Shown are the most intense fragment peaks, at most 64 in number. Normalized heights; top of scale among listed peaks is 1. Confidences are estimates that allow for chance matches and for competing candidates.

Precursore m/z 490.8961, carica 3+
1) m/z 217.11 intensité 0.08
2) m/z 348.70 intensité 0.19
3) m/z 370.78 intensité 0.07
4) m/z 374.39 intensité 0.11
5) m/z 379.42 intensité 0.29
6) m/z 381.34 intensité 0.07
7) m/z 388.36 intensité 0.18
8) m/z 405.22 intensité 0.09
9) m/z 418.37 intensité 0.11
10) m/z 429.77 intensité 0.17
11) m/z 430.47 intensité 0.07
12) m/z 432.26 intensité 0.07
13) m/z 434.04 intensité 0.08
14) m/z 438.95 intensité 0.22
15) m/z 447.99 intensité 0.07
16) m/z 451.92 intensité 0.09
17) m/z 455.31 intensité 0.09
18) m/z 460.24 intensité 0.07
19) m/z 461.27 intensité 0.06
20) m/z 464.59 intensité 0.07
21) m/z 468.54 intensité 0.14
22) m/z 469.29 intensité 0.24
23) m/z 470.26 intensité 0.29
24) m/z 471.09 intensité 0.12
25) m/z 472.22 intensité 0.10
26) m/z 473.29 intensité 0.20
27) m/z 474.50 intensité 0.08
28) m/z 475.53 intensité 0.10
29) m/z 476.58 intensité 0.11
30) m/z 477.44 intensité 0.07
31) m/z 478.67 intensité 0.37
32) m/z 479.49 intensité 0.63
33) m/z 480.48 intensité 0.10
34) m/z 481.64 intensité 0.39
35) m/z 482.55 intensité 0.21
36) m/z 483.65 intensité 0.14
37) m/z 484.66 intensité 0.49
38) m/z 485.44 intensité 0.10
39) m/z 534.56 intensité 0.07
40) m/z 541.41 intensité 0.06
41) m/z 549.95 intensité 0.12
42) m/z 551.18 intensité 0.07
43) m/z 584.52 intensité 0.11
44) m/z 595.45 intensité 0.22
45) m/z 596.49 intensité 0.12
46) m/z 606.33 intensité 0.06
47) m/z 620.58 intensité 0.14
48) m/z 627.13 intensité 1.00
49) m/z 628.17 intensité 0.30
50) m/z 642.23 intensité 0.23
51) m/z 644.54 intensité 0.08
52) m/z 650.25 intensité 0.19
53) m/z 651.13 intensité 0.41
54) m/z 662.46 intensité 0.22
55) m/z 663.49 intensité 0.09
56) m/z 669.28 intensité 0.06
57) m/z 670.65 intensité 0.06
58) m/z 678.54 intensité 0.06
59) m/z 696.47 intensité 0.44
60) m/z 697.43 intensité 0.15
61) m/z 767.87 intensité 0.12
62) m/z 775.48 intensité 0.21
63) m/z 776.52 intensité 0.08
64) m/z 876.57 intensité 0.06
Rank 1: SRDDTSITVDSM[Oxidation]K (90%)
Monoisotopic mass: 1469.6668 Da
Mass error: -0.2 ppm
Share of listed intensity explained: 30%
Cleavages seen: 4 of 12
Peak labels:
- b9-H2O++, 479.49
- y6, 696.47
- b7-H2O++, 379.42
- b8++, 438.95
- y5, 595.45
- b6, 662.46
- b7, 775.48
- y6++, 348.70
- b7++, 388.36
- y6 M+1, 697.43
- y5 M+1, 596.49
- y7++, 405.22
- b6 M+1, 663.49
- b7 M+1, 776.52
- y3, 381.34
- b8, 876.57

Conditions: The sample was prepared from Selaginella moellendorffii. Experimental condition: run type: fraction series; material: green tissue; extract: native protein extract, size exclusion chromatography; fraction: SEC fraction 26. The protease used was trypsin. Run on Orbitrap Fusion Lumos. MS2 resolution: low (0.5 m/z tolerance).